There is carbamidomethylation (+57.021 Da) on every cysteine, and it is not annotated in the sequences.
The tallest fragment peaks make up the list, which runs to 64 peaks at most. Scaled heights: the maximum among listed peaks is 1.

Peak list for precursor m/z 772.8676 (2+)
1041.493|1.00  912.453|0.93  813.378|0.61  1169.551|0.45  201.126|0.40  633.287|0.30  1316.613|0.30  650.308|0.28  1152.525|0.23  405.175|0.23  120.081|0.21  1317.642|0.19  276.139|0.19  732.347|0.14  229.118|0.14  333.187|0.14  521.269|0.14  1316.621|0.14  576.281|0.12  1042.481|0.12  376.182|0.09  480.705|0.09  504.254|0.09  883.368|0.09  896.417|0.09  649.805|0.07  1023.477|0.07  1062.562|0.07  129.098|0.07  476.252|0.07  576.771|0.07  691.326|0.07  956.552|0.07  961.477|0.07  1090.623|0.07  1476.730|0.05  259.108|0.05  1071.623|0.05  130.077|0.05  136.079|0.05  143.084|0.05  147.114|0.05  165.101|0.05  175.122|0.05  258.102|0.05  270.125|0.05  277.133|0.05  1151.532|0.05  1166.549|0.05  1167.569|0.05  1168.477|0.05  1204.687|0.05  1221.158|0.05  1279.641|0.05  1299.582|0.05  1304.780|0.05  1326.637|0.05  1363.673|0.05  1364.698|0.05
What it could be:
  DIFQEVYETSWK [near certain, 99%]
PTMs: none; Elemental formula: C72H101N15O23; Explained intensity: 73%; Bonds covered: 9 of 11; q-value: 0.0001; Residues whose order the peaks leave open: D1-I2, T9-S10
Interpreted peaks: y1+ 147.114, y2+ 333.187, y4+ 521.269, y5+ 650.308, y6+ 813.378, y7+ 912.453, y8+ 1041.493, y9+ 1169.551, y10+ 1316.613, b2+ 229.118, b3+ 376.182, b4+ 504.254, b5+ 633.287, b6+ 732.347, y8-H2O+ 1023.477, y9-H2O+ 1151.532, y9-NH3+ 1152.525, y9-H2O++ 576.281, y9-NH3++ 576.771, y10-NH3+ 1299.582, y10-H2O++ 649.805, a2+ 201.126, a4+ 476.252, FQE internal 405.175, F immonium 120.081, Y immonium 136.079

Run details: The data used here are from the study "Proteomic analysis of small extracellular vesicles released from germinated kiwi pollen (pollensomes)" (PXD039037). In terms of species, the sample is from Actinidia chinensis. Conditions of this sample: material: extracellular vesicles from pollen; treatment: germinated pollen; medium: germination medium (10% sucrose, boric acid, calcium nitrate). Enzyme: trypsin. Which instrument? TripleTOF 6600.